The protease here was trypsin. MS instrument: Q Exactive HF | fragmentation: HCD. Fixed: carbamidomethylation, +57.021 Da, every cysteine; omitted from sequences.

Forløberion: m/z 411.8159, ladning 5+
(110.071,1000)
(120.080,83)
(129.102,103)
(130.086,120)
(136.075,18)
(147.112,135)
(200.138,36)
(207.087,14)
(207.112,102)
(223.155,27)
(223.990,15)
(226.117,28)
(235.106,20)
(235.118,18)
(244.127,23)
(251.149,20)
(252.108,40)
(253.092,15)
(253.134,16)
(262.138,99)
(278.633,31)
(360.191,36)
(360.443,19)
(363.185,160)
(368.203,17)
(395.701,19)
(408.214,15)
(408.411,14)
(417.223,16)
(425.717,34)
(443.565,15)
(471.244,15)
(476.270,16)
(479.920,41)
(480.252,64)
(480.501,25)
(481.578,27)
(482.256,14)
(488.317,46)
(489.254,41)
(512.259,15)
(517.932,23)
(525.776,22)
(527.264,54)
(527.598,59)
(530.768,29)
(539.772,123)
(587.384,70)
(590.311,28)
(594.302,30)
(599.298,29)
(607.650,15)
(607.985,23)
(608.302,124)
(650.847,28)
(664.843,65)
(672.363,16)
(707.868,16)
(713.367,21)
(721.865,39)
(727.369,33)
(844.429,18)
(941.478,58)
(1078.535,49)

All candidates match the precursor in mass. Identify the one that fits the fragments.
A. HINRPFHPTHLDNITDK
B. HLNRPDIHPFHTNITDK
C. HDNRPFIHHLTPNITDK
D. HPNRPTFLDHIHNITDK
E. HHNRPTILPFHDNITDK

Option D. Number of matched b and y ions: 9 for A, 9 for B, 8 for C, 18 for D and 7 for E.

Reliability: confident, 99%
Marked peaks:
| m/z | ion |
|---|---|
| 110.071 | imm(H) |
| 120.080 | imm(F) |
| 129.102 | y1-H2O+ |
| 130.086 | y1-NH3+ |
| 147.112 | y1+ |
| 223.155 | internal HI-CO |
| 235.118 | b2+ |
| 244.127 | y2-H2O+ |
| 251.149 | internal HI |
| 252.108 | internal HN |
| 253.092 | internal DH |
| 253.134 | b4++ |
| 262.138 | y2+ |
| 363.185 | y3+ |
| 368.203 | internal PNR |
| 408.214 | p-H2O^5 |
| 408.411 | p-NH3^5 |
| 425.717 | b7++ |
| 443.565 | b11+++ |
| 476.270 | y4+ |
| 480.252 | y8-H2O++ |
| 482.256 | b8++ |
| 489.254 | y8++ |
| 527.264 | b13+++ |
| 527.598 | b13+++ iso1 |
| 530.768 | b9-H2O++ |
| 539.772 | b9++ |
| 590.311 | y5+ |
| 599.298 | b10-H2O++ |
| 607.650 | y15+++ |
| 607.985 | y15+++ iso1 |
| 608.302 | b10++ |
| 664.843 | b11++ |
| 713.367 | internal PNRPTF |
| 727.369 | y6+ |
| 1078.535 | b9+ |